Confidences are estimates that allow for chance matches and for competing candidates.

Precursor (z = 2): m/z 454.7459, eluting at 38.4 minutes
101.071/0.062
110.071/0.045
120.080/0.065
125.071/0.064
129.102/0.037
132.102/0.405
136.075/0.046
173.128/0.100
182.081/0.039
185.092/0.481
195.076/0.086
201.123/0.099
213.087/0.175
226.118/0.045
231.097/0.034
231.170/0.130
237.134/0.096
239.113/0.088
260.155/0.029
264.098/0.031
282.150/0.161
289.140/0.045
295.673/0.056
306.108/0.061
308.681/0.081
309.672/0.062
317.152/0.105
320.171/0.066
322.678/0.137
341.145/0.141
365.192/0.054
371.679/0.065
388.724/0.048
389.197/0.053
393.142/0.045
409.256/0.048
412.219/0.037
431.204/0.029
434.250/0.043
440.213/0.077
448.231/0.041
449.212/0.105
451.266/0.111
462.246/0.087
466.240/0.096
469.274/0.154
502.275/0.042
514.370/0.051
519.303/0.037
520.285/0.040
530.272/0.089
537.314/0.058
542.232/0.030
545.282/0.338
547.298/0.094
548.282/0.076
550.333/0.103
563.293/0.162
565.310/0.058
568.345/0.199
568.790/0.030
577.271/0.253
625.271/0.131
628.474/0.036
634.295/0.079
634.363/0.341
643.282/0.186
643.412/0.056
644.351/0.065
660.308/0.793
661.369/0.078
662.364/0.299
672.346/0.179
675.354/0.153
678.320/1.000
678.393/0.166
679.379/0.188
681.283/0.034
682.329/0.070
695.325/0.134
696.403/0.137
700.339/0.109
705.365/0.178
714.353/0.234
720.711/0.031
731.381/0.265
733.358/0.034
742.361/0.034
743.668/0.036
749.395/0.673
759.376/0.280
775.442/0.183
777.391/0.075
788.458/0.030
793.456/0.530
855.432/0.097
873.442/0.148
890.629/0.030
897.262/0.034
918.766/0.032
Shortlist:
* DPQVHTVL | 0.99
Chemical formula: C40H65N11O13 | Bonds covered: 7 of 7 | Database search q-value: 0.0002 | Order not shown by the fragments: none
Marked peaks: 101.07: Imm-Q, 110.07: Imm-H, 132.10: y1, 173.13: internal TV-CO, 185.09: a2, 195.08: b2-H2O, 201.12: internal TV, 213.09: b2, 226.12: internal PQ, 231.17: y2, 237.13: internal VH, 239.11: internal HT, 289.14: b5++, 341.15: b3, 365.19: internal QVH, 389.20: b7++, 412.22: a4, 440.21: b4, 451.27: y4-H2O, 462.25: internal PQVH, 466.24: internal QVHT, 469.27: y4, 550.33: y5-H2O, 563.29: internal PQVHT, 568.35: y5, 577.27: b5, 660.31: b6-H2O, 662.36: internal PQVHTV, 678.32: b6, 678.39: y6-H2O, 679.38: y6-NH3, 696.40: y6, 749.40: a7, 759.38: b7-H2O, 775.44: y7-H2O, 777.39: b7, 793.46: y7

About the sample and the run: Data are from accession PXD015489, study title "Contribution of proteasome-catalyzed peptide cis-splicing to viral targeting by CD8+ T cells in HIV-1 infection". Material from Homo sapiens was analysed. Digestion protocol: none (no protease). Measurements were performed with Orbitrap Fusion Lumos as the instrument.